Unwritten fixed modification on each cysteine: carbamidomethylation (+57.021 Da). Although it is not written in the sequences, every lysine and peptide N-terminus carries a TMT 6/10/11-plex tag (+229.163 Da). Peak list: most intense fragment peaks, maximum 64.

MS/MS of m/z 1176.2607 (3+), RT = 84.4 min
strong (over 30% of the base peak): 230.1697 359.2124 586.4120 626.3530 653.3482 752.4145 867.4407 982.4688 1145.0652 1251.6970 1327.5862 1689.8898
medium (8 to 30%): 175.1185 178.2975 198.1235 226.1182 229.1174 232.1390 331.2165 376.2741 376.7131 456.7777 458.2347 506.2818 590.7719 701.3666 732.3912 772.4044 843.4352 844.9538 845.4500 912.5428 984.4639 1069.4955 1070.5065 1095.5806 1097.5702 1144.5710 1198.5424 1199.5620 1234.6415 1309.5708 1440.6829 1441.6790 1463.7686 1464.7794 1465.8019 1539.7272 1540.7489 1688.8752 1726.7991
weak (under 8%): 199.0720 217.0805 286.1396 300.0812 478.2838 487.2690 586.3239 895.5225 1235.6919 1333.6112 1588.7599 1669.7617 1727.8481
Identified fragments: 626.3530 -> y9 2+, 1251.6970 -> y9, 1327.5862 -> b9, 982.4688 -> b6, 653.3482 -> b3, 230.1697 -> cleaved tag, 1689.8898 -> y13 iso1, 867.4407 -> b5, 752.4145 -> b4, 359.2124 -> b1, 1464.7794 -> y11 iso1, 1198.5424 -> b8, 1688.8752 -> y13, 226.1182 -> int(PQ), 845.4500 -> y13 2+ iso1, 458.2347 -> y4, 1441.6790 -> b10 iso1, 912.5428 -> y6, 232.1390 -> y2, 1463.7686 -> y11, 506.2818 -> b2, 175.1185 -> y1, 844.9538 -> y13 2+, 732.3912 -> y11 2+, 1069.4955 -> b7, 1440.6829 -> b10, 456.7777 -> y6 2+, 331.2165 -> a1, 198.1235 -> int(PQ-CO), 229.1174 -> int(VE), 1539.7272 -> b11, 1309.5708 -> b9-H2O, 895.5225 -> y6-NH3, 286.1396 -> int(VEG), 199.0720 -> int(SE-H2O), 217.0805 -> int(SE), 478.2838 -> a2
Candidate peptides:
- EFFVDDSEEIVEGIPQPDPNQPKPEGR (0.99)
Monoisotopic mass: 3525.7669 Da | Observed mass: 3525.760 Da | Order taken from the database: E12-I14, P15-Q16, P17-D18, P19-Q21, P22-K23, P24-E25

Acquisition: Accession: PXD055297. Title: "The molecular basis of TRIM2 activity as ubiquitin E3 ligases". The study's record names Homo sapiens and Mus musculus. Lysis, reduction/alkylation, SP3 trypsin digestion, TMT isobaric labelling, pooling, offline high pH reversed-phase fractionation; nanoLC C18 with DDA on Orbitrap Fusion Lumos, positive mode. Protease: trypsin. Fragment ions were generated by HCD.